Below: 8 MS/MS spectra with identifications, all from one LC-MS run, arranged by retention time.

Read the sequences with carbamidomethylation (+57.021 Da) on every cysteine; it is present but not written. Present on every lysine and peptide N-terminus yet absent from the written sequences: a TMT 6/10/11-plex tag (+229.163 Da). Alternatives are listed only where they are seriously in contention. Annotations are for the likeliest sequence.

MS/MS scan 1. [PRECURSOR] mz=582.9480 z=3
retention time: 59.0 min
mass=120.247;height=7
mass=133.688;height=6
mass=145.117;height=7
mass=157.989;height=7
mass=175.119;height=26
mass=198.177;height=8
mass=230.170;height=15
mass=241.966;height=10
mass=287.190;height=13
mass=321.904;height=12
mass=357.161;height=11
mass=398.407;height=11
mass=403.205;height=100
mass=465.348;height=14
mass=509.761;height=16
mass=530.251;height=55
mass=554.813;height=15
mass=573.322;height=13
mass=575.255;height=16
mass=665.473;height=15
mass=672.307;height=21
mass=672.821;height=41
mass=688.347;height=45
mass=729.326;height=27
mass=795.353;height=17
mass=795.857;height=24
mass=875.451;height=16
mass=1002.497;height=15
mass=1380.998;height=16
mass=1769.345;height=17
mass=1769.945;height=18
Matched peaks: 175.119 (y(1)+ +R), 403.205 (y(4)+ +GGN), 575.255 (y(6)+ +GD), 672.307 (y(7)+ +P), 729.326 (y(8)+ +G), 530.251 (y(11)++ +SSR), 287.190 (b(1)+ +G), 573.322 (b(4)+ +QTG), 688.347 (b(5)+ +N(deam)), 509.761 (b(8)++ +SSR), 672.821 (b(12)++), 230.170 (cleaved tag)
Sequence: GQTGN(deam)SSRGPGDGGNR
Confidence: 99%

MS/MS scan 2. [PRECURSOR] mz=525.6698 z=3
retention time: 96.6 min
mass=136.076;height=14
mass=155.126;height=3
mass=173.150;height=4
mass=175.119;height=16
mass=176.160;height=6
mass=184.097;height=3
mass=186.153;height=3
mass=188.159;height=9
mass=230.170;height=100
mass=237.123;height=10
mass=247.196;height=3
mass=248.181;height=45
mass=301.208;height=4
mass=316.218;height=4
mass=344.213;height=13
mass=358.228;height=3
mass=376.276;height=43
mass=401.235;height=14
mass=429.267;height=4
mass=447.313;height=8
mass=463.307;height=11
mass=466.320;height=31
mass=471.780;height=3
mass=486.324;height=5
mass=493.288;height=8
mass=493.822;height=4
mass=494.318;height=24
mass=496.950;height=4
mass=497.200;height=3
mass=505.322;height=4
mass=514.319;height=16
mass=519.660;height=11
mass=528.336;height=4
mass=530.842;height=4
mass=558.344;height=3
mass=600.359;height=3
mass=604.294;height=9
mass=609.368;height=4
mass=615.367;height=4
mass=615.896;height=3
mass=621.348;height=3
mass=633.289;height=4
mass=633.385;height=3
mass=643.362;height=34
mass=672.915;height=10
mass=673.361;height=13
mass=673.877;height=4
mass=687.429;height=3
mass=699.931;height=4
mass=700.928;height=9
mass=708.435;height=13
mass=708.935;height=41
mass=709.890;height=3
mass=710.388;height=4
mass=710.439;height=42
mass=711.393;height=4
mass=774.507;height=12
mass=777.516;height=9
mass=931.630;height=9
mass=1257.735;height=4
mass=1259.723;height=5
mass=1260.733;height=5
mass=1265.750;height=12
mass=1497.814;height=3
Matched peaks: 376.276 (y(1)+ +K), 931.630 (y(4)+ +PTK), 466.320 (y(4)++), 530.842 (y(5)++ +E), 615.896 (y(7)++ +GL), 344.213 (b(1)+ +N), 401.235 (b(2)+ +G), 514.319 (b(3)+ +L), 643.362 (b(4)+ +E), 316.218 (a(1)+), 486.324 (a(3)+), 615.367 (a(4)+), 519.660 (p-NH3+++), 230.170 (cleaved tag)
Sequence: NGLEPTKK as its M+1 isotope
Confidence: 98%

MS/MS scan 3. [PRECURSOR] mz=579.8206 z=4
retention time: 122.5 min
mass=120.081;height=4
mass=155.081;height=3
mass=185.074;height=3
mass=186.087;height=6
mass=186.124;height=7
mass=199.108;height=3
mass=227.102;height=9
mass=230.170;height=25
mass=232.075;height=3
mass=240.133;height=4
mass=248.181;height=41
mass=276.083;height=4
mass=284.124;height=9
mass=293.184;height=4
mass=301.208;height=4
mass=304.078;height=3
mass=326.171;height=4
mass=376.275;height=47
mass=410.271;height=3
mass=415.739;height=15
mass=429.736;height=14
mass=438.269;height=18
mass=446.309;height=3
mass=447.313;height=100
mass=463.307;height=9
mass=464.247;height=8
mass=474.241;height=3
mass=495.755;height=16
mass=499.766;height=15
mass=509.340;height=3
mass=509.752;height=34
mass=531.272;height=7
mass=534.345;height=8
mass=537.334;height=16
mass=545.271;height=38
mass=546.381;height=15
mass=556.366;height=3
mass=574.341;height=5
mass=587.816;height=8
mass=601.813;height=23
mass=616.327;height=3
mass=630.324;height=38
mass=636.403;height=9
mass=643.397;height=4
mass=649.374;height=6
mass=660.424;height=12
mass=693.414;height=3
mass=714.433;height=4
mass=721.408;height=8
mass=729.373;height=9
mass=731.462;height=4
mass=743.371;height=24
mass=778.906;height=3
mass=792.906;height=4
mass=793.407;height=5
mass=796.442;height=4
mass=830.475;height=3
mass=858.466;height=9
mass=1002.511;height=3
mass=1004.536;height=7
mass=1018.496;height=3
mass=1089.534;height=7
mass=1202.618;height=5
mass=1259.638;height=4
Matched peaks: 376.275 (y(1)+ +K), 447.313 (y(2)+ +A), 546.381 (y(3)+ +V), 660.424 (y(4)+ +N), 731.462 (y(5)+ +A), 574.341 (b(4)+), 721.408 (b(5)+ +F), 858.466 (b(6)+ +H), 429.736 (b(6)++), 1018.496 (b(7)+ +C), 509.752 (b(7)++), 1089.534 (b(8)+ +A), 545.271 (b(8)++), 1202.618 (b(9)+ +L), 601.813 (b(9)++), 1259.638 (b(10)+ +G), 630.324 (b(10)++), 743.371 (b(12)++ +PE), 792.906 (b(13)++ +V), 643.397 (y(4)-NH3+), 714.433 (y(5)-NH3+), 693.414 (a(5)+), 830.475 (a(6)+), 155.081 (GP internal), 186.087 (AN internal), 199.108 (PE-CO internal), 227.102 (PE internal), 232.075 (CA internal), 284.124 (GPE internal), 326.171 (PEV internal), 120.081 (immonium F), 230.170 (cleaved tag), 793.407 (b(13)++ isotope)
Sequence: GSVTFHCALGPEVANVAK as its M+1 isotope
Confidence: 99%

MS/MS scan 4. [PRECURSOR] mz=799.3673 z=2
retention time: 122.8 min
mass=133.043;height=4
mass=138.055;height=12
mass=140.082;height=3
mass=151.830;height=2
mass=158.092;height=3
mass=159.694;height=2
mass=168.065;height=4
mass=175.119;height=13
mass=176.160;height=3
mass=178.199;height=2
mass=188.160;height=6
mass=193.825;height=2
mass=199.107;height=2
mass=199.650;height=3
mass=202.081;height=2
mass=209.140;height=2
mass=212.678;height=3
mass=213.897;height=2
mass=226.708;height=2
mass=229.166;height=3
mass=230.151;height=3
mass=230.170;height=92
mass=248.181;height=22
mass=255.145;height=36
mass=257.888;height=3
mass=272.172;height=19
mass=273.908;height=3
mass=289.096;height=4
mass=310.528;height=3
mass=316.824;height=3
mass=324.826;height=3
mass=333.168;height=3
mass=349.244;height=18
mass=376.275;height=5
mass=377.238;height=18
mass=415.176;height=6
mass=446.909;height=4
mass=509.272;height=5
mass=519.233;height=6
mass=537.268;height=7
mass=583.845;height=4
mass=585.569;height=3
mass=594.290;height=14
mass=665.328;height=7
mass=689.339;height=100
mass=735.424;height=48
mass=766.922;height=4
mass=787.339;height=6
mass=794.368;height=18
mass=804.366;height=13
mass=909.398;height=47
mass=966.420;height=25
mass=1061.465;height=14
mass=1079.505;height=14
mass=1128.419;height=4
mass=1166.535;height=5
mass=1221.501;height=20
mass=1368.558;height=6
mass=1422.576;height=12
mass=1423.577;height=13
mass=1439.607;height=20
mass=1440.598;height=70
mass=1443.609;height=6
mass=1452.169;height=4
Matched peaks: 175.119 (y(1)+ +R), 272.172 (y(2)+ +P), 519.233 (y(4)+ +SC), 689.339 (y(6)+ +GL), 804.366 (y(7)+ +D), 1061.465 (y(10)+ +GAE), 1221.501 (y(11)+ +C), 377.238 (b(1)+ +F), 537.268 (b(2)+ +C), 594.290 (b(3)+ +G), 665.328 (b(4)+ +A), 794.368 (b(5)+ +E), 909.398 (b(6)+ +D), 966.420 (b(7)+ +G), 1079.505 (b(8)+ +L), 1166.535 (b(9)+ +S), 158.092 (y(1)-NH3+), 255.145 (y(2)-NH3+), 415.176 (y(3)-NH3+), 787.339 (y(7)-NH3+), 349.244 (a(1)+), 509.272 (a(2)+), 289.096 (CGA internal), 133.043 (immonium C(cam)), 230.170 (cleaved tag)
Sequence: FCGAEDGLSCPR
Confidence: 99%

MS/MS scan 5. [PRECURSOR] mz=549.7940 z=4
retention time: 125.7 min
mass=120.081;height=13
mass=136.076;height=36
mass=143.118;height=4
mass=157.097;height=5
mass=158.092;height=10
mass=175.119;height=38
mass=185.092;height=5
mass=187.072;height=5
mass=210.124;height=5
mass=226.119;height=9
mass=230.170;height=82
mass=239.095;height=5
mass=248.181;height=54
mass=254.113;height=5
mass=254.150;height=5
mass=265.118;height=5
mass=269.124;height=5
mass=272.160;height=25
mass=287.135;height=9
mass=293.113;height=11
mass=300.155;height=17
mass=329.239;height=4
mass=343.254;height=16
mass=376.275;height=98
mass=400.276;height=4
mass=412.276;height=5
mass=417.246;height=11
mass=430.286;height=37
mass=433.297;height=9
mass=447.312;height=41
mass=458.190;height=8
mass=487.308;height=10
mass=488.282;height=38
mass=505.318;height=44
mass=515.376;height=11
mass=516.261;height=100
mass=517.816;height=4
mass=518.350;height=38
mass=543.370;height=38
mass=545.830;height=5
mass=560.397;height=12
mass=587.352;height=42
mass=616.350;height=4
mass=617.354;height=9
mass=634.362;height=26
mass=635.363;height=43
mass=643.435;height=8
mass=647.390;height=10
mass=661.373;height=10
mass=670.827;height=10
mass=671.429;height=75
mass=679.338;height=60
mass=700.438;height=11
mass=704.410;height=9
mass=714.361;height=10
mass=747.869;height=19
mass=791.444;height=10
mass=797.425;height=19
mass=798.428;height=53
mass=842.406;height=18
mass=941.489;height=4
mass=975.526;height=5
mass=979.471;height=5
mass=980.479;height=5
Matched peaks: 175.119 (y(1)+ +R), 417.246 (y(3)+ +IE), 488.282 (y(4)+ +A), 587.352 (y(5)+ +V), 700.438 (y(6)+ +L), 516.261 (b(3)+ +NGD), 679.338 (b(10)++), 747.869 (b(11)++ +H), 158.092 (y(1)-NH3+), 287.135 (y(2)-NH3+), 670.827 (b(10)-NH3++), 120.081 (immonium F), 230.170 (cleaved tag)
Sequence: NGDPQTPRFDHLVAIER as its M+2 isotope
Confidence: 99%

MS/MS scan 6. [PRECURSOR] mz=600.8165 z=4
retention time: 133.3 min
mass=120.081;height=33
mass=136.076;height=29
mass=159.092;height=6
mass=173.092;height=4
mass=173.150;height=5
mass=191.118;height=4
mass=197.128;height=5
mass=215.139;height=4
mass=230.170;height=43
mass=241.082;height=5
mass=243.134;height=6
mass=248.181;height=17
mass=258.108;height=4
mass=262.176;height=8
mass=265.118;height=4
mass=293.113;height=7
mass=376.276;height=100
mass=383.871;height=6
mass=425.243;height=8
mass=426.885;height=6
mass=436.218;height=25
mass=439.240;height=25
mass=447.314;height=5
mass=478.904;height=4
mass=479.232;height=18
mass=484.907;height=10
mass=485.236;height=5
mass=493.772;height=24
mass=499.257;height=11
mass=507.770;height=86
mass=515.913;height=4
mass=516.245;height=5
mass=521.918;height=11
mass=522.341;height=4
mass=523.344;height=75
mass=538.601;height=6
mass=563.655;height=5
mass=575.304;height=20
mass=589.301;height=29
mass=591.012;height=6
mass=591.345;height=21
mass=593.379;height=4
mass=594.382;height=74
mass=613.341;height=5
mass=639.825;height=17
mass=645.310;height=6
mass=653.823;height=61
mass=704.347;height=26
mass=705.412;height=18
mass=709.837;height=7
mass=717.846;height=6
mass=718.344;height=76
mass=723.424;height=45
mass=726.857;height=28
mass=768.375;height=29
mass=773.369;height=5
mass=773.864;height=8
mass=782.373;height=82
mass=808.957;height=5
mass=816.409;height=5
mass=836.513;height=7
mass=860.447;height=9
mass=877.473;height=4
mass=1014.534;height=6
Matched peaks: 376.276 (y(1)+ +K), 523.344 (y(2)+ +F), 262.176 (y(2)++), 594.382 (y(3)+ +A), 723.424 (y(4)+ +E), 836.513 (y(5)+ +I), 877.473 (b(5)+), 439.240 (b(5)++), 1014.534 (b(6)+ +H), 507.770 (b(6)++), 589.301 (b(7)++ +Y), 653.823 (b(8)++ +E), 436.218 (b(8)+++), 718.344 (b(9)++ +E), 479.232 (b(9)+++), 782.373 (b(10)++ +Q), 521.918 (b(10)+++), 705.412 (y(4)-H2O+), 860.447 (b(5)-NH3+), 499.257 (b(6)-NH3++), 645.310 (b(8)-NH3++), 709.837 (b(9)-NH3++), 773.369 (b(10)-H2O++), 773.864 (b(10)-NH3++), 215.139 (IE-CO internal), 243.134 (IE internal), 258.108 (EQ internal), 265.118 (YE-CO internal), 293.113 (YE internal), 120.081 (immonium F), 136.076 (immonium Y), 230.170 (cleaved tag)
Sequence: NFRTEHYEEQIEAFK as its M+1 isotope
Confidence: 99%

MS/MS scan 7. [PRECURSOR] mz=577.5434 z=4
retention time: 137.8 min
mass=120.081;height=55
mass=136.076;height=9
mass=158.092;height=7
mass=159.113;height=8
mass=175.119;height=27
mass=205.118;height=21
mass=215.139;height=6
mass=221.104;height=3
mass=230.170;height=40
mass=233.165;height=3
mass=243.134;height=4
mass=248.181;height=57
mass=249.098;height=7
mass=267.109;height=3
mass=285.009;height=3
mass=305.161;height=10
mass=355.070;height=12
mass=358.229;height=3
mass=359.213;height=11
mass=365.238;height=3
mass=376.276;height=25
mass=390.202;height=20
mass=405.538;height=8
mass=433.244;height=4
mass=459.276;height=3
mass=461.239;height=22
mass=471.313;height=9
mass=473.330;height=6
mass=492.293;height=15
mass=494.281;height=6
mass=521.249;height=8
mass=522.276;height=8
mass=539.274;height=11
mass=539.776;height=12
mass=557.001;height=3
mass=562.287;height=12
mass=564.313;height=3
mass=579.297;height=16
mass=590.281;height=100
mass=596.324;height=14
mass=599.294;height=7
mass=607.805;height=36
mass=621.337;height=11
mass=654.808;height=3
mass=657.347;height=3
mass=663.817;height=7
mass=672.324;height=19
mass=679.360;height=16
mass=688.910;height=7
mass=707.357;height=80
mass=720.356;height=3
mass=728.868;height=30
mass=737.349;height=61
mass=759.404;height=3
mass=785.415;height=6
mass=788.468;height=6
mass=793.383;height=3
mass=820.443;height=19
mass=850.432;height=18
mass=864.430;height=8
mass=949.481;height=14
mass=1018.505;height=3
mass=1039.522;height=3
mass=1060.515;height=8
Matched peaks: 175.119 (y(1)+ +R), 492.293 (y(4)+ +GIF), 621.337 (y(5)+ +E), 864.430 (y(7)+ +NE), 539.274 (y(9)++ +GR), 607.805 (y(10)++ +H), 405.538 (y(10)+++), 672.324 (y(11)++ +E), 728.868 (y(12)++ +L), 785.415 (y(13)++ +I), 390.202 (b(1)+ +C), 461.239 (b(2)+ +A), 590.281 (b(3)+ +E), 737.349 (b(4)+ +F), 850.432 (b(5)+ +I), 158.092 (y(1)-NH3+), 305.161 (y(2)-NH3+), 1060.515 (y(9)-NH3+), 599.294 (y(10)-NH3++), 663.817 (y(11)-NH3++), 720.356 (y(12)-NH3++), 433.244 (a(2)+), 562.287 (a(3)+), 215.139 (LE-CO internal), 243.134 (LE internal), 249.098 (EH-H2O internal), 267.109 (EH internal), 120.081 (immonium F), 230.170 (cleaved tag), 539.776 (y(9)++ isotope)
Sequence: CAEFILEHGRNEEGIFR as its M+1 isotope
Confidence: 99%

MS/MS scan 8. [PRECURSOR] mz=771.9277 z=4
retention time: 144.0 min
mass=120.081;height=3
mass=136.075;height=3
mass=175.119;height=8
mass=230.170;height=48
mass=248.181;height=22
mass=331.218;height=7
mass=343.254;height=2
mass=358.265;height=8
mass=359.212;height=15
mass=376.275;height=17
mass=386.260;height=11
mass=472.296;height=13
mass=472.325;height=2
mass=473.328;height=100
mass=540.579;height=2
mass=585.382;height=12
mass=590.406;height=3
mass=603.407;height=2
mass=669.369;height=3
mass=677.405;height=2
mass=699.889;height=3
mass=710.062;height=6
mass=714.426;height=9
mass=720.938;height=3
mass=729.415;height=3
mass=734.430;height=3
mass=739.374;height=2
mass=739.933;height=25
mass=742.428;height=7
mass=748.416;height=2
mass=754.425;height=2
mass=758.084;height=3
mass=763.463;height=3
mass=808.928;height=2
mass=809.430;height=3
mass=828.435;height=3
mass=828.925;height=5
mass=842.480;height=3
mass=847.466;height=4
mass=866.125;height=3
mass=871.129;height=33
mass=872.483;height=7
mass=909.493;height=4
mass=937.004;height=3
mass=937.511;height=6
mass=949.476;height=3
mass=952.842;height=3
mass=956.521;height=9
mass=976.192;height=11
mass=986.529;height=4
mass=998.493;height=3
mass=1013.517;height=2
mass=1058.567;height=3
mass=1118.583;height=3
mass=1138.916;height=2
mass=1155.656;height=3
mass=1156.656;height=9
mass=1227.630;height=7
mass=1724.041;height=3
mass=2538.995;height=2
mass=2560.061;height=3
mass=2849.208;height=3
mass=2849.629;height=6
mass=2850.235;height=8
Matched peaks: 376.275 (y(1)+ +K), 473.328 (y(2)+ +P), 742.428 (y(5)+ +PGD), 808.928 (y(12)++), 710.062 (y(15)+++ +PGK), 359.212 (b(1)+ +E), 472.296 (b(2)+ +L), 585.382 (b(3)+ +L), 714.426 (b(4)+ +E), 842.480 (b(5)+ +Q), 956.521 (b(6)+ +N), 734.430 (b(9)++ +PGK), 872.483 (b(11)++ +FE), 937.004 (b(12)++ +E), 871.129 (b(19)+++), 358.265 (y(1)-H2O+), 331.218 (a(1)+), 120.081 (immonium F), 230.170 (cleaved tag), 809.430 (y(12)++ isotope), 937.511 (b(12)++ isotope)
Sequence: ELLEQNPGKFEELERAPGDPK as its M+1 isotope
Confidence: 90%

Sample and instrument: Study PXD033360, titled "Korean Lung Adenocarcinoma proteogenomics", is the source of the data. The sample under study is from Homo sapiens. Sample details: material: lung tissue; clinical group: never-smoker lung adenocarcinoma without EGFR or ALK alteration; extract: tryptic peptides, high-pH reversed-phase fraction, global proteome; fraction: 8. Protein cleavage by trypsin. Precursors were fragmented using HCD; instrument: Q Exactive.